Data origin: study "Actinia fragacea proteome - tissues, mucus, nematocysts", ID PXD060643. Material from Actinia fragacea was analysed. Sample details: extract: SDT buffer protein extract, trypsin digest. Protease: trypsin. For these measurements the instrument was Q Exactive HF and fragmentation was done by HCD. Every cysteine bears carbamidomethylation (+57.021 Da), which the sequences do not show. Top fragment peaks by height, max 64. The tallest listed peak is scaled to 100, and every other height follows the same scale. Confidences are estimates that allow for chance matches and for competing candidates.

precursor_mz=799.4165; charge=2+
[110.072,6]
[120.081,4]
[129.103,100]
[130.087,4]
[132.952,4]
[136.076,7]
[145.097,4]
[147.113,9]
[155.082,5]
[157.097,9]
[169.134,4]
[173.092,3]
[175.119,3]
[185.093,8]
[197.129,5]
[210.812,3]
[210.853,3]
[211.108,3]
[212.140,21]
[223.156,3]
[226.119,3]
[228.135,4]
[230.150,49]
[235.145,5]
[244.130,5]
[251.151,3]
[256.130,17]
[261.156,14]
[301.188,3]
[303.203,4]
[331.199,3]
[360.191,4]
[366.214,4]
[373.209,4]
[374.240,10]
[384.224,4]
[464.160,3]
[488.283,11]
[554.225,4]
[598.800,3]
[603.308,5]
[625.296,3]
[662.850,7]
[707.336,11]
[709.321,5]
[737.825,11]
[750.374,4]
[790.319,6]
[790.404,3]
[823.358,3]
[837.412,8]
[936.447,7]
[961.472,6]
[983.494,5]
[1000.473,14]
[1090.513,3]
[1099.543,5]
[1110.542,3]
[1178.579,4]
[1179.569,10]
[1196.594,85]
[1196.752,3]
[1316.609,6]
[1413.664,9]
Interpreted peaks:
* 147.113 = y1
* 261.156 = y2
* 374.240 = y3
* 488.283 = y4
* 603.308 = y5
* 750.374 = y6
* 837.412 = y7
* 1000.473 = y8
* 1099.543 = y9
* 1196.594 = y10
* 598.800 = y10^2+
* 662.850 = y11^2+
* 173.092 = b2
* 1110.542 = b10
* 129.103 = y1-H2O
* 130.087 = y1-NH3
* 244.130 = y2-NH3
* 1178.579 = y10-H2O
* 1179.569 = y10-NH3
* 155.082 = b2-H2O
* 256.130 = b3-H2O
* 384.224 = b4-H2O
* 145.097 = a2
* 790.404 = precursor-H2O^2+
* 169.134 = int. PV-CO
* 197.129 = int. PV
* 212.140 = int. TK-H2O
* 228.135 = int. NL
* 230.150 = int. TK
* 331.199 = int. TTK
* 360.191 = int. PVY
* 709.321 = int. PVYSFD
* 120.081 = imm F
* 136.076 = imm Y
ID: ATTKPVYSFDNLNK, 99%
PTMs: none; Elemental formula: C72H112N18O23; Error: +2.3 ppm; Share of listed intensity explained: 75%; Bond coverage: 12 of 13; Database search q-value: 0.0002; From protein: ATP synthase subunit gamma (LOC116297776, A0A6P8IB12); Observed mass: 1596.818 Da